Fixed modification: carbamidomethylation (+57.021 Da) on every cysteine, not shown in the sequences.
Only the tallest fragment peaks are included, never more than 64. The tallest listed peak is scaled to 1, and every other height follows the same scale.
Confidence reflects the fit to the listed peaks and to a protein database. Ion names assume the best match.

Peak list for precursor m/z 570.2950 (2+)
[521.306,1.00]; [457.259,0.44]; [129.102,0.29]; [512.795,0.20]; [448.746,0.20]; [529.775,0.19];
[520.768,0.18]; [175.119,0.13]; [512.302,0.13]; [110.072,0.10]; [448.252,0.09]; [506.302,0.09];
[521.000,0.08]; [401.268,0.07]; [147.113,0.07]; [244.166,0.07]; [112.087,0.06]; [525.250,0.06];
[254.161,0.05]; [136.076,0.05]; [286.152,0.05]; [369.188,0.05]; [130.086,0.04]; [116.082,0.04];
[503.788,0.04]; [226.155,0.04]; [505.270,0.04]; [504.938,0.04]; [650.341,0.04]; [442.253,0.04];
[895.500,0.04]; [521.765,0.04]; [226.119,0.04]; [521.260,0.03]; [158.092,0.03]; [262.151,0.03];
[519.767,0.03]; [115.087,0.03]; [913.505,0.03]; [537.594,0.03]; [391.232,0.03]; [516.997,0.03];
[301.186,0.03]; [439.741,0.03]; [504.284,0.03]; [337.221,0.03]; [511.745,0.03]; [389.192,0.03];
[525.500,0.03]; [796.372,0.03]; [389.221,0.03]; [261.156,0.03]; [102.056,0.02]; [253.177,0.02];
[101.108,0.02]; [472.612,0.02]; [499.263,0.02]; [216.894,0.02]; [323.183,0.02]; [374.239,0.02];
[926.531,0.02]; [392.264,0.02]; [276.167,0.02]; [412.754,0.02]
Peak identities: nothing assigned
Putative peptide: no peptide assigned
Measured neutral mass: 1138.575 Da

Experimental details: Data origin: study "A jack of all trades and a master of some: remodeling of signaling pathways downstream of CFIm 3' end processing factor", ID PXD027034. Sampled organism(s): Homo sapiens. The instrument in this experiment was Q Exactive HF.